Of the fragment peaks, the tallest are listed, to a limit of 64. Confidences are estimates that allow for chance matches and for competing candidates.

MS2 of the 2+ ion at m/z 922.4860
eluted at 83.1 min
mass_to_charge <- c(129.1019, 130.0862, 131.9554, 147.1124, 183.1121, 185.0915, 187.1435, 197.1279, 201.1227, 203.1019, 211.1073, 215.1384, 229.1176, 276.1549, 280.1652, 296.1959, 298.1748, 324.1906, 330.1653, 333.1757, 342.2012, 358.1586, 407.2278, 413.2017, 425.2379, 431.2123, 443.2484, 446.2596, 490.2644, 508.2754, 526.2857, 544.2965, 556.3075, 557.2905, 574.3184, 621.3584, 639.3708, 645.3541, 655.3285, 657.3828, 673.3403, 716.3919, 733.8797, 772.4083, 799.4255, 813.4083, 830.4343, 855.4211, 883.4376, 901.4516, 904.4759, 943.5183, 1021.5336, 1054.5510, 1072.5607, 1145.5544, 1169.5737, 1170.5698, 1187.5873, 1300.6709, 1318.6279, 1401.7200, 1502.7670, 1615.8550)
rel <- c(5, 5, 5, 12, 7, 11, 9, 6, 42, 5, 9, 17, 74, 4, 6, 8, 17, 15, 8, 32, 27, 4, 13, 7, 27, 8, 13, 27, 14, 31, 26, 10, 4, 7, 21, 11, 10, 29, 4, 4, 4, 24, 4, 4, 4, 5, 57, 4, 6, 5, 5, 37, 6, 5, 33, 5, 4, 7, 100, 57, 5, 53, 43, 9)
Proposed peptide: EVLTTLDELNAAQLGEK
Conf.: 99%
Other contenders: none found
Elemental formula: C79H134N20O30
Calculated monoisotopic mass: 1842.9575 Da
Matched intensity: 86%
Backbone bonds with an ion: 15 of 16
Protein: glycine--tRNA ligase (AXG93_2852s1130, A0A176WKK4)
Position in protein: 202-218
Precursor neutral mass: 1842.957 Da
Fragment ions: [(147.1124, "y1"), (276.1549, "y2"), (333.1757, "y3"), (446.2596, "y4"), (574.3184, "y5"), (645.3541, "y6"), (716.3919, "y7"), (830.4343, "y8"), (943.5183, "y9"), (1072.5607, "y10"), (1187.5873, "y11"), (1300.6709, "y12"), (1401.7200, "y13"), (1502.7670, "y14"), (1615.8550, "y15"), (229.1176, "b2"), (342.2012, "b3"), (443.2484, "b4"), (544.2965, "b5"), (657.3828, "b6"), (772.4083, "b7"), (901.4516, "b8"), (129.1019, "y1-H2O"), (130.0862, "y1-NH3"), (556.3075, "y5-H2O"), (557.2905, "y5-NH3"), (813.4083, "y8-NH3"), (1054.5510, "y10-H2O"), (1169.5737, "y11-H2O"), (1170.5698, "y11-NH3"), (799.4255, "y15-H2O²⁺"), (211.1073, "b2-H2O"), (324.1906, "b3-H2O"), (425.2379, "b4-H2O"), (526.2857, "b5-H2O"), (639.3708, "b6-H2O"), (883.4376, "b8-H2O"), (201.1227, "a2"), (185.0915, "TT-H2O internal"), (187.1435, "LT-CO internal"), (197.1279, "LT-H2O internal"), (203.1019, "TT internal"), (215.1384, "LT internal"), (330.1653, "TLD internal"), (358.1586, "LDE internal"), (431.2123, "TTLD internal")]

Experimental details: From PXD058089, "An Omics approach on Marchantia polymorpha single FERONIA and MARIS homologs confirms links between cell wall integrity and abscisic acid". The biological source of the sample is Marchantia polymorpha. Conditions of this sample: run type: fraction series; material: thallus with rhizoids; pooled conditions: Tak-1, Tak-2, Mpfer-1, Mpmri-1; extract: strong cation exchange fractionation; fraction: SCX fraction 5. The proteins underwent trypsin digestion. Tandem mass spectra were obtained on Q Exactive Plus by means of HCD fragmentation.